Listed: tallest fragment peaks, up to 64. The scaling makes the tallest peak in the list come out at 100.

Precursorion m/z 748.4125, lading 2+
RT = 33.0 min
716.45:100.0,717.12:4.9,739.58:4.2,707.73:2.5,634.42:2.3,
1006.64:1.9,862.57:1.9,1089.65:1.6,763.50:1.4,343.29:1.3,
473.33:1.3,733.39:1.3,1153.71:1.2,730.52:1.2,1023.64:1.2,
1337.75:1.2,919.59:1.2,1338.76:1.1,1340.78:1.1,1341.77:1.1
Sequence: [+229.1629]-LM[+15.9949]SGVENSGK[+229.1629]
Confidence: probable
Calculated mass: 1494.8118 Da
Backbone bonds with an ion: 1 of 9
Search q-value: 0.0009
Source protein: Activating signal cointegrator 1 (TRIP4, Q15650)
Protein positions: 230-239
Organism: Homo sapiens
Precursor neutral mass: 1494.810 Da
Identified fragments: b1 343.29, b5-NH3 716.45, precursor-H2O^2 739.58

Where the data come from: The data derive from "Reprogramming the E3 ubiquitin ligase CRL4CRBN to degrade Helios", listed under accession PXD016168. The sample analysed here came from Homo sapiens. Cleavage enzyme: trypsin. Mass spectrometer Orbitrap Fusion Lumos, fragmentation CID. The fragment scans are low resolution (about ±0.5 m/z).